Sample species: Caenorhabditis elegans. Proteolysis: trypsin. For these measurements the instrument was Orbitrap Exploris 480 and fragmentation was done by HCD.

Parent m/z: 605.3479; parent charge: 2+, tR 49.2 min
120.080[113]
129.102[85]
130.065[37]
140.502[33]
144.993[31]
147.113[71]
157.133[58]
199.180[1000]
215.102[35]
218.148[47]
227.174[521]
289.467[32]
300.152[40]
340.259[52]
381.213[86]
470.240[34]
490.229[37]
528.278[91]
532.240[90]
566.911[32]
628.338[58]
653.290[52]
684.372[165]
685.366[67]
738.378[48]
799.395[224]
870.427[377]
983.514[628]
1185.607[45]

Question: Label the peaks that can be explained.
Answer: y1 +K = 147.113, y2 +A = 218.148, y3 +Y = 381.213, y4 +F = 528.278, y6 +GV = 684.372, y7 +D = 799.395, y8 +A = 870.427, y9 +L = 983.514, b2 +LI = 227.174, b3 +L = 340.259, y1-H2O = 129.102, a2 = 199.180, int. LAD = 300.152, Imm-F = 120.080

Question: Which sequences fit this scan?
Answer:
1. LILADGVFYAK [0.99]

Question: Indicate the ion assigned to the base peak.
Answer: m/z 199.180: a2, the first 2 residues (LI), charge 1+, minus CO.